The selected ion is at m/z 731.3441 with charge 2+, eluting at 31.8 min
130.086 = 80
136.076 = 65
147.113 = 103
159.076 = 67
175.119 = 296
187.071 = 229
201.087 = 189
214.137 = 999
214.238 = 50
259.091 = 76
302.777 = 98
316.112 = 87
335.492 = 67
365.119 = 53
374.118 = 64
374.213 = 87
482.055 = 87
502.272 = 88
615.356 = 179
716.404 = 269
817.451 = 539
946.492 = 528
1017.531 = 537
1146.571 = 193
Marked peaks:
a2: 159.076
y1: 175.119
b2: 187.071
internal EA: 201.087
internal EE: 259.091
b3: 316.112
internal DEE: 374.118
y3: 374.213
y4: 502.272
y5: 615.356
y6: 716.404
y7: 817.451
y8: 946.492
y9: 1017.531
y10: 1146.571
Peptide call: ADEEAETTLQQAR
Match confidence: firm, 99%
Close rivals: nothing close
Elemental formula: C58H96N18O26; Theoretical neutral mass: 1460.6743 Da; Mass error: -0.5 ppm; Explained intensity: 68%; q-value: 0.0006; Order taken from the database: A1-D2, Q11-A12

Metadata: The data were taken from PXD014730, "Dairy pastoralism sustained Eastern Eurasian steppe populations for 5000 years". Dental calculus demineralized, proteins extracted with a modified SP3 protocol, digested and analysed by LC-MS/MS on a Thermo Q Exactive. The sample: organism: Homo sapiens (ancient); material: dental calculus; extract: demineralized, SP3 protein extraction. The sample was digested using trypsin. Instrument = Q Exactive.